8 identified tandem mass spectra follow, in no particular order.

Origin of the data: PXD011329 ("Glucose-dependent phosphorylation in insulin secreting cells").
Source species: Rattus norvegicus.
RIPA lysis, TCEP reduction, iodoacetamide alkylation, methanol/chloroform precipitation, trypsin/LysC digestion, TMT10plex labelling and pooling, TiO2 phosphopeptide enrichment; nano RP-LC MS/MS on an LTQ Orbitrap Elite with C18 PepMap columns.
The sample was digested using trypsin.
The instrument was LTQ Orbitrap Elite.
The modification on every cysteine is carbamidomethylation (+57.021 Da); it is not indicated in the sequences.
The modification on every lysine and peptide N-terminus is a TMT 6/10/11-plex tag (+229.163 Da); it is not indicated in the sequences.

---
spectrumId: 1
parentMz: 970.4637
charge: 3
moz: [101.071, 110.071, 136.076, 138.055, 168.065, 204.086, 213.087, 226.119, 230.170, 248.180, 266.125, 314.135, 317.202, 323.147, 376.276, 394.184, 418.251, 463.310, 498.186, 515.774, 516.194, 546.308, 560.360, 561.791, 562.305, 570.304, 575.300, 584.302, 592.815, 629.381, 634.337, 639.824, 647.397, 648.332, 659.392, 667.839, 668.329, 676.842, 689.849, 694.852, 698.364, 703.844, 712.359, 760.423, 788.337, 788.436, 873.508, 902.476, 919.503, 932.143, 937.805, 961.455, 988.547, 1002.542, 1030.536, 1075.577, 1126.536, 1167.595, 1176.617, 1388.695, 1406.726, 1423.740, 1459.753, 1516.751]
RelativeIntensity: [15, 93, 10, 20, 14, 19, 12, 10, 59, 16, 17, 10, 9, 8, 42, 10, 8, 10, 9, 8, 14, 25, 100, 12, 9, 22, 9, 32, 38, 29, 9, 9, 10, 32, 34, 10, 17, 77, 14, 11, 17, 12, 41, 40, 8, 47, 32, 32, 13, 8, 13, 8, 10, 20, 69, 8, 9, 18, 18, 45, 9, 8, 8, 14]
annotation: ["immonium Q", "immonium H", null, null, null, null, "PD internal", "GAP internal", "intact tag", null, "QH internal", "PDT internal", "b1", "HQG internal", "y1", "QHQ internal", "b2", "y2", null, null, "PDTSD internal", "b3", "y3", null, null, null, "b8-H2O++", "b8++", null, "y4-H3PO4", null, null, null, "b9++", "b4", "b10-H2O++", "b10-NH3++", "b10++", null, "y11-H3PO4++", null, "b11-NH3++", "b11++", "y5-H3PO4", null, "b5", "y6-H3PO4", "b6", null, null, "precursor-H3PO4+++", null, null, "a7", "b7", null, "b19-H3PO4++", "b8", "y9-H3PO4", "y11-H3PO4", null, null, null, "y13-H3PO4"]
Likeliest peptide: STQLENQHQGAPDTSDLMS[+79.9663]PSK
Conf.: 99%
PTMs: phosphorylation on S19
Mass error: +0.4 ppm
Measured neutral mass: 2908.369 Da

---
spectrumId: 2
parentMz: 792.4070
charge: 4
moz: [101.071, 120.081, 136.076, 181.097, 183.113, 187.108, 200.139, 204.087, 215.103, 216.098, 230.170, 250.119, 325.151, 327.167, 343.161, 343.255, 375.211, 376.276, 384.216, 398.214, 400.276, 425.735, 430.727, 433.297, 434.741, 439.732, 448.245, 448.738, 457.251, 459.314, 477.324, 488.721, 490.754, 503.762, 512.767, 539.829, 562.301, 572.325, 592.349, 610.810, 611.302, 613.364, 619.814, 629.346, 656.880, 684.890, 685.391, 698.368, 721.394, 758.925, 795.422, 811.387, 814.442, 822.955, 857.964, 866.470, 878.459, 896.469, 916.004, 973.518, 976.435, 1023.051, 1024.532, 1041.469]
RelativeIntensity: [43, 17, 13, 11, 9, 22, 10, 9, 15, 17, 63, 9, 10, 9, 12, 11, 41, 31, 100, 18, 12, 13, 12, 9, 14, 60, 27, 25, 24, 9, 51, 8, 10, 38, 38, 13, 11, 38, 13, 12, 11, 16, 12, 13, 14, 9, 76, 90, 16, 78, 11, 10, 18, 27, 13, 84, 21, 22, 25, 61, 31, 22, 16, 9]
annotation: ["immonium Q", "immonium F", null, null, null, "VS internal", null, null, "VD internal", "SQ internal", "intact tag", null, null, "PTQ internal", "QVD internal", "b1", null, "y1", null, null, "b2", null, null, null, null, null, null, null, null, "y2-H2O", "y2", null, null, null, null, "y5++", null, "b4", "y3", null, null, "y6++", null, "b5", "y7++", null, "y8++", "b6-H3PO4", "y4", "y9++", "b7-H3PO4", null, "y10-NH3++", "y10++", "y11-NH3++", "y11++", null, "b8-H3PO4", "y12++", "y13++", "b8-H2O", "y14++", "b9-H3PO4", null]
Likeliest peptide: LGGDGS[+79.9663]PTQVDVSQFGSFKEDTK
Conf.: 99%
PTMs: phosphorylation on S6
Mass error: +4.7 ppm
Measured neutral mass: 3165.599 Da

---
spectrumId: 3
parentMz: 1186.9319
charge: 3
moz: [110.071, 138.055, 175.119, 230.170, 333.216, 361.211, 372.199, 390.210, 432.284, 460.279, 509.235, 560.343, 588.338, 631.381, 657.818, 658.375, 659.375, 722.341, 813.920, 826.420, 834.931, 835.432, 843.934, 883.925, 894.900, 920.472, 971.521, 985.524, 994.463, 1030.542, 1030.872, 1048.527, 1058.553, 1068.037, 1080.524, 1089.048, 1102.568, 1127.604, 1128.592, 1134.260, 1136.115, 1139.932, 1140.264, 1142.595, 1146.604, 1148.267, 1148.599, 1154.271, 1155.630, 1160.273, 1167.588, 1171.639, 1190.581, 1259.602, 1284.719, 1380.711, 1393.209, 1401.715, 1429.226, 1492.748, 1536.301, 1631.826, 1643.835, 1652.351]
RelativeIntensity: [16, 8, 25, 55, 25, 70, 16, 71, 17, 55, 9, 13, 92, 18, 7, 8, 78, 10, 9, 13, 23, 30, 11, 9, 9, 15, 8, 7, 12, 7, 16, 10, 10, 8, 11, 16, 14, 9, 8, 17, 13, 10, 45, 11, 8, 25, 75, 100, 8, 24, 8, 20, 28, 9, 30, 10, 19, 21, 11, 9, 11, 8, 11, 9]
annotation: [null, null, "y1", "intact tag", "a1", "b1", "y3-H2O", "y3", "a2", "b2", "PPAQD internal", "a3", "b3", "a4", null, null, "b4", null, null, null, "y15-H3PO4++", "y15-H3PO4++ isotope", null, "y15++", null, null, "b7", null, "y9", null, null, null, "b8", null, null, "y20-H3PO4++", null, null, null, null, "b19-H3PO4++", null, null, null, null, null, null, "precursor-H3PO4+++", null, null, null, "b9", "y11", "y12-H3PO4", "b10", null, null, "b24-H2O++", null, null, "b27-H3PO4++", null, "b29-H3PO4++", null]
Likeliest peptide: MVQAPSQSLLPPAQDRPRS[+79.9663]PVPSAFSDQSR
Conf.: 90%
PTMs: phosphorylation on S19
Mass error: +2.4 ppm
Measured neutral mass: 3557.774 Da

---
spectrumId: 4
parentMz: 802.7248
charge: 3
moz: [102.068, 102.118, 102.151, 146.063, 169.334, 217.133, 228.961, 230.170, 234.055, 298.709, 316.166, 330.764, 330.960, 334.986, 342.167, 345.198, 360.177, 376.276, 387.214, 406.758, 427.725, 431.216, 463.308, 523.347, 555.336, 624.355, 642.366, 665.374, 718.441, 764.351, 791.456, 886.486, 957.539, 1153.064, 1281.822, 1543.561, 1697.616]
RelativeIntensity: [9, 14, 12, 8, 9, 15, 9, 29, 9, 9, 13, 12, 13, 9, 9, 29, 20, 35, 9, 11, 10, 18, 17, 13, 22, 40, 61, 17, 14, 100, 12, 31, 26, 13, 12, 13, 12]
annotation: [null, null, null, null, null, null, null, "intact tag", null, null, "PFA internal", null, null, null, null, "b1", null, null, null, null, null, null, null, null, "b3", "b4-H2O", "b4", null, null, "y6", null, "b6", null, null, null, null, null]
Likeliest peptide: DPLSPFAVGGEDLDPFGCQR
Conf.: 90%
PTMs: only the fixed ones
Mass error: +0.0 ppm
Measured neutral mass: 2405.153 Da

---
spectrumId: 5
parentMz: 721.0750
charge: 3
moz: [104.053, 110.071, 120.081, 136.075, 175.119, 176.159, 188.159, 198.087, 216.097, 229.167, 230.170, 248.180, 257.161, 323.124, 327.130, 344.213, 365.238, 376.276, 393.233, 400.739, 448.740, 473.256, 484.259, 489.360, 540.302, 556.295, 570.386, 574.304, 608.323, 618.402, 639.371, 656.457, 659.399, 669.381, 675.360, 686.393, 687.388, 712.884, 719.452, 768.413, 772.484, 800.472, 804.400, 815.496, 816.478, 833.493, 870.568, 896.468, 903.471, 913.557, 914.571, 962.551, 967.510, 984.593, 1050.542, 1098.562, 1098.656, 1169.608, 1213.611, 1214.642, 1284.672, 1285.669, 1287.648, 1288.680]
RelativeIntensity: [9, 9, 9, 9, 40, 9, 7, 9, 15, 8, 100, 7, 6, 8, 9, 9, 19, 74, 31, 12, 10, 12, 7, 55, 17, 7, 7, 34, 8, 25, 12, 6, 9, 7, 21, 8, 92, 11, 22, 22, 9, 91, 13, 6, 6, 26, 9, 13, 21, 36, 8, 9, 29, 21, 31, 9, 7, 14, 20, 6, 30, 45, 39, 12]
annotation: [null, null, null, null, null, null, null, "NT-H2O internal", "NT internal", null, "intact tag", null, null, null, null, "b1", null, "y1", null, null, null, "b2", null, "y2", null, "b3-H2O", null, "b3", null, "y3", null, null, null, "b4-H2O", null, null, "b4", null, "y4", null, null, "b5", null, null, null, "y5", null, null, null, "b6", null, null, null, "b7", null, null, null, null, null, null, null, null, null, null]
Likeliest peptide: NETIILANTENTELK
Conf.: 99%
PTMs: only the fixed ones
Mass error: -0.5 ppm
Measured neutral mass: 2160.203 Da

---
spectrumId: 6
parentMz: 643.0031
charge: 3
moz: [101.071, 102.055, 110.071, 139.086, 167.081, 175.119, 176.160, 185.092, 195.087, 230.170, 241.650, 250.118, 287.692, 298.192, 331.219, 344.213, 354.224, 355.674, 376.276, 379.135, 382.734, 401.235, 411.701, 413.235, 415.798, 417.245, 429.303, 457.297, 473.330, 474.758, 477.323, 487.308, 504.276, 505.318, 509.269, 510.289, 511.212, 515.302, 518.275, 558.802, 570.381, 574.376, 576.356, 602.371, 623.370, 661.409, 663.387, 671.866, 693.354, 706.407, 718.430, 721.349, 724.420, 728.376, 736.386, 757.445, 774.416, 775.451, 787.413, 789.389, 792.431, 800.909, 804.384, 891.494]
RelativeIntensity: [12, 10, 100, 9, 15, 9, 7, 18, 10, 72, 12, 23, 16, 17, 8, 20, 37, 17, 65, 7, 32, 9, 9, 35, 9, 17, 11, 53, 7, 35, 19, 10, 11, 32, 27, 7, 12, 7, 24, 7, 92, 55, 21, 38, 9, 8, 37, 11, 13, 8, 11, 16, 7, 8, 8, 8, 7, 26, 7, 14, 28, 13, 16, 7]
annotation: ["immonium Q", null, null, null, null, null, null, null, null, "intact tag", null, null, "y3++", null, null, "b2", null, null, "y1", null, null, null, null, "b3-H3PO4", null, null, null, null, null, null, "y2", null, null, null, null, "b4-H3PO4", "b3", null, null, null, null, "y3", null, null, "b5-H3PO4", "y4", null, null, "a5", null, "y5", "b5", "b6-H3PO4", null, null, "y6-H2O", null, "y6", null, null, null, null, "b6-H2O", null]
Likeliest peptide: GGS[+79.9663]PLTTTQGGSPTK
Conf.: 99%
PTMs: phosphorylation on S3
Mass error: +0.5 ppm
Measured neutral mass: 1925.987 Da

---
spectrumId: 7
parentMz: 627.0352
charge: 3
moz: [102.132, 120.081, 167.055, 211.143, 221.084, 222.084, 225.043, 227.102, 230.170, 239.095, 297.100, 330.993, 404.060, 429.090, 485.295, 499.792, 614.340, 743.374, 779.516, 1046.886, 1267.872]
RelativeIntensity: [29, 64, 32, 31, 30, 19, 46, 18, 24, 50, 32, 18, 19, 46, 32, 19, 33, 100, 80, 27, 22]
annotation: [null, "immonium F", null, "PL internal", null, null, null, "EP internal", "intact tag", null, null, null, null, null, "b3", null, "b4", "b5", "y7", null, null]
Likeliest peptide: SPAEEPLFPAPLLLR
Conf.: 90%
PTMs: only the fixed ones
Mass error: +1.1 ppm
Measured neutral mass: 1878.084 Da

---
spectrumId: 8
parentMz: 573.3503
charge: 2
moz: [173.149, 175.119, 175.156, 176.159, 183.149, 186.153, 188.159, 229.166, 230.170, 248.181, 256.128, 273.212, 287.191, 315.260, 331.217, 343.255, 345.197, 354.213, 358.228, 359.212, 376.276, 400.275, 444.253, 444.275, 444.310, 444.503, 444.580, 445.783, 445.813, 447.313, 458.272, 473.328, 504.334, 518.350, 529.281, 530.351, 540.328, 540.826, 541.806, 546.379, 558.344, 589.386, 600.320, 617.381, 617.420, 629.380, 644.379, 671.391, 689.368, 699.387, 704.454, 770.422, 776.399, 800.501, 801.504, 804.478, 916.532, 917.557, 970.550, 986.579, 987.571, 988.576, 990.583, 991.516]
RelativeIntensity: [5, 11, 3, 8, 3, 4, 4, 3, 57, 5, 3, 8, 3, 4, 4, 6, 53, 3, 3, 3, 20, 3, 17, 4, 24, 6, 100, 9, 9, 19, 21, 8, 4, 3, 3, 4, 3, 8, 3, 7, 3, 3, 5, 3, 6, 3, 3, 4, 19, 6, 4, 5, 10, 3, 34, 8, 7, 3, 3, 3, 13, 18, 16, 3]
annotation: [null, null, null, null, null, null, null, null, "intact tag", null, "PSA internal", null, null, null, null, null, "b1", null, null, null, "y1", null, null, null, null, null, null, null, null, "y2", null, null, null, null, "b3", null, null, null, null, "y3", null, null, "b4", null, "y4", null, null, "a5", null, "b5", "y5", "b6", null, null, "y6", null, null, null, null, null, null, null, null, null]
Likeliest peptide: DPSAVAK
Conf.: 99%
PTMs: only the fixed ones
Mass error: +0.2 ppm
Measured neutral mass: 1144.686 Da